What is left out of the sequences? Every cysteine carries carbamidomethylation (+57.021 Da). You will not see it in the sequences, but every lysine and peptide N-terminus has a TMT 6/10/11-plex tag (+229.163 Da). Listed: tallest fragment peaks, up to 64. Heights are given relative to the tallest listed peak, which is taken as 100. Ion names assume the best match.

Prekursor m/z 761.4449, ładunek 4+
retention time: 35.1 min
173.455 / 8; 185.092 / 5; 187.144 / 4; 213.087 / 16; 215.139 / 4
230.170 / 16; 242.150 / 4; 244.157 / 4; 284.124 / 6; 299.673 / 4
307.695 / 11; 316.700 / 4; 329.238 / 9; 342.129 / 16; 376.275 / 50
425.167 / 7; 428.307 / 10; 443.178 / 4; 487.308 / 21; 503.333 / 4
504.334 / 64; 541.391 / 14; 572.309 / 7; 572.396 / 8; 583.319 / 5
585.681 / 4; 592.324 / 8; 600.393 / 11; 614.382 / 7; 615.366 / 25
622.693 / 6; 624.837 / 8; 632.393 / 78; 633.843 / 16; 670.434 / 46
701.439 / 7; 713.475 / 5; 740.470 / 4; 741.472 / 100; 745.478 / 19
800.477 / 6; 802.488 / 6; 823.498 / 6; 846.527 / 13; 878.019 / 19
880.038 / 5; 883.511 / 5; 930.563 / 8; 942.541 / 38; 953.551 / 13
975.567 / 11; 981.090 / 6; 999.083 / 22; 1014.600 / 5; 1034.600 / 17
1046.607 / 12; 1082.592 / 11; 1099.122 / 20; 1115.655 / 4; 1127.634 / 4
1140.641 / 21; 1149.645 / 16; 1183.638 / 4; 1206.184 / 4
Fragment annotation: 185.092 -> internal PD-CO, 187.144 -> internal TL-CO, 213.087 -> internal PD, 215.139 -> internal TL, 230.170 -> intact tag, 242.150 -> internal LQ, 244.157 -> y2-NH3++, 284.124 -> internal APD, 316.700 -> y3++, 329.238 -> b1, 342.129 -> internal PDE, 376.275 -> y1, 428.307 -> b2, 443.178 -> internal PDET, 487.308 -> y2-NH3, 504.334 -> y2, 541.391 -> b3, 572.396 -> internal TLK, 600.393 -> internal LKE, 614.382 -> y3-H2O, 615.366 -> y3-NH3, 632.393 -> y3, 670.434 -> b4, 701.439 -> internal TLKE, 713.475 -> a5, 741.472 -> b5, 745.478 -> y4, 823.498 -> y10++, 846.527 -> y5, 878.019 -> b12++, 880.038 -> y11++, 930.563 -> y12++, 942.541 -> b13++, 953.551 -> b7, 975.567 -> y6, 981.090 -> y13++, 999.083 -> b14++, 1034.600 -> b15++, 1046.607 -> y7, 1082.592 -> b8, 1099.122 -> b16++, 1140.641 -> b17-H2O++, 1149.645 -> b17++, 1183.638 -> b9, 1206.184 -> b18++
Rank 1: VVLEAPDETTLKELAETLQQK (almost certain)
Chemical formula: C127[13C]12H235N28[15N]3O43
Monoisotopic mass: 3041.7469 Da
Mass error: +1.2 ppm
Intensity explained: 87%
Source protein: Putative peptidyl-tRNA hydrolase PTRHD1 (PTRHD1, Q6GMV3)
Neutral mass: 3041.750 Da

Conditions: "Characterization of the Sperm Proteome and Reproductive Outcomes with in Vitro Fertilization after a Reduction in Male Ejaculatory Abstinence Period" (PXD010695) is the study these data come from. The specimen is from Homo sapiens. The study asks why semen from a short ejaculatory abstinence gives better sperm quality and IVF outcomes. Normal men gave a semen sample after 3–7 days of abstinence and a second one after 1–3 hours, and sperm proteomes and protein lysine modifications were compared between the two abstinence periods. Conditions of this sample: material: sperm from semen; clinical group: normal. The proteins were cleaved with trypsin. Spectra from Orbitrap Fusion, fragmentation method HCD.